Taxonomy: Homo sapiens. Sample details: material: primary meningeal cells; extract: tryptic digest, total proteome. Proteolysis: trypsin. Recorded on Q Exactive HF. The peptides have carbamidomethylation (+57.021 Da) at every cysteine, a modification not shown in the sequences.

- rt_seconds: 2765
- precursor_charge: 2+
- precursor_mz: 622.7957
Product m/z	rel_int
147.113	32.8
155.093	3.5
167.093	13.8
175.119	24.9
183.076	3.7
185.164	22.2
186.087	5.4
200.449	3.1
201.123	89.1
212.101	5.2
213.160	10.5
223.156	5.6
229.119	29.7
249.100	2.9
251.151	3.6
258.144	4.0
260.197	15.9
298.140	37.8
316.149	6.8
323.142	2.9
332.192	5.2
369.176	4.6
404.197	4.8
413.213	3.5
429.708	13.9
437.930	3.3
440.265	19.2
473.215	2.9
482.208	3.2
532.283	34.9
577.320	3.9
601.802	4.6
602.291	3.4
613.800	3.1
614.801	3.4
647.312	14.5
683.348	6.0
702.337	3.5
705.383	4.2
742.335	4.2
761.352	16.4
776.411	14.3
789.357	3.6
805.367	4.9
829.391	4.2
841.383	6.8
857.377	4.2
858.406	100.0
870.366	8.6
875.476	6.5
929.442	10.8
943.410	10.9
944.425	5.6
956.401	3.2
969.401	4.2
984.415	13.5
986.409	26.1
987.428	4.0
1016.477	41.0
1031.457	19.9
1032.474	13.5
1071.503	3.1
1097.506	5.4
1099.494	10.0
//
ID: DISAPNDGTAQR (99%)
Modified residues: none
Error: -2.0 ppm
Intensity explained: 54%
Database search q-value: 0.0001
Source protein: Tyrosyl-DNA phosphodiesterase 1 (TDP1, Q9NUW8)
Location: 115-126
Neutral mass: 1243.577 Da
Order taken from the database: D1-I2, G8-Q11
Identified fragments:
y1: 175.119
a2: 201.123
PN internal: 212.101
b2: 229.119
b3-H2O: 298.140
b3: 316.149
b4-H2O: 369.176
y8 2+: 429.708
y5: 532.283
y6: 647.312
y7: 761.352
y8-NH3: 841.383
y8: 858.406
y9: 929.442
y10: 1016.477